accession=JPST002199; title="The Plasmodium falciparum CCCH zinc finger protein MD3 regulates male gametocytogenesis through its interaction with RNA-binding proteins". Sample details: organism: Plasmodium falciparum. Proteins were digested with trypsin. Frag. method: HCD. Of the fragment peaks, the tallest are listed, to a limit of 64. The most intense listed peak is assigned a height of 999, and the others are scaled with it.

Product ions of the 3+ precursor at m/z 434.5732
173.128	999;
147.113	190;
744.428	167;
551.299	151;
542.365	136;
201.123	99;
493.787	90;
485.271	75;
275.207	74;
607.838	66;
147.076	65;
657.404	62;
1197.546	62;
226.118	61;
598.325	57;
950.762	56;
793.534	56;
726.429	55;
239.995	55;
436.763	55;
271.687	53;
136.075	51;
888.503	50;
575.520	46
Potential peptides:
1. SLDNKSDGPLKK (firm)
Modifications: none
Elemental formula: C55H96N16O20
Monoisotopic mass: 1300.6987 Da
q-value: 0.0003
Fragment ions: {"y1": 147.113, "y2": 275.207, "y5": 542.365, "y5++": 271.687, "y6": 657.404, "y7": 744.428, "y8++": 436.763, "y9++": 493.787, "y10++": 551.299, "y11++": 607.838, "b2": 201.123, "y9-NH3++": 485.271, "a2": 173.128}